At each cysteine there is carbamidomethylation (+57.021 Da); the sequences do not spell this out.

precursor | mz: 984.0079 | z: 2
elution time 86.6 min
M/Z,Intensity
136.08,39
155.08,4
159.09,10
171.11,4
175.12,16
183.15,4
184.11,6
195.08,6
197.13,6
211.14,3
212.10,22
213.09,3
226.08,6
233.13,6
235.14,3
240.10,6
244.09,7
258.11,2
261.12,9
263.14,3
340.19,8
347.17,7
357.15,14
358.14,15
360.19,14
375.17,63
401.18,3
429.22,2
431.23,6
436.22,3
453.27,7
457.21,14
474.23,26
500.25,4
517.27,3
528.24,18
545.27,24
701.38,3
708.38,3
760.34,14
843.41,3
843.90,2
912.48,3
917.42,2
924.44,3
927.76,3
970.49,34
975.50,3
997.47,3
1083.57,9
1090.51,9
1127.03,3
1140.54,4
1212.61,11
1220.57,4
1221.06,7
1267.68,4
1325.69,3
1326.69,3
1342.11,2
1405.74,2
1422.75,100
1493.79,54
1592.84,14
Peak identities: y1+ = 175.12 | y6+ = 760.34 | y8+ = 970.49 | y9+ = 1083.57 | y10+ = 1212.61 | y11+ = 1325.69 | y12+ = 1422.75 | y13+ = 1493.79 | y14+ = 1592.84 | b2+ = 212.10 | b3+ = 375.17 | b4+ = 474.23 | b5+ = 545.27 | b2-NH3+ = 195.08 | b3-H2O+ = 357.15 | b3-NH3+ = 358.14 | b4-NH3+ = 457.21 | b5-NH3+ = 528.24 | a2+ = 184.11 | a3+ = 347.17 | a5+ = 517.27 | p-NH3++ = 975.50 | VA internal = 171.11 | PI-CO internal = 183.15 | PI internal = 211.14 | PY-CO internal = 233.13 | YV-CO internal = 235.14 | PY internal = 261.12 | YV internal = 263.14 | PIE internal = 340.19 | PYV internal = 360.19 | PYVA internal = 431.23 | PIEL internal = 453.27 | immonium Y = 136.08 | y11+ 13C = 1326.69
Matches:
* NPYVAPIELPLPTEEER [99%]
PTMs: none; Elemental formula: C89H139N21O29; Mass error: -1.8 ppm; Share of listed intensity explained: 83%; Cleavages seen: 10 of 16; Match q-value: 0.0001; Protein: Uncharacterized AAA domain-containing protein ycf46 (MXAN_5695, Q1D0J0); Organism: Myxococcus xanthus

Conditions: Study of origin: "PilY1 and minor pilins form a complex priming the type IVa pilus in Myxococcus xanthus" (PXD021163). Sample source (organism): Myxococcus xanthus DK 1622. Recorded for this sample: strain: DK1622 derivative. Proteolysis: trypsin. Acquisition instrument: Q Exactive.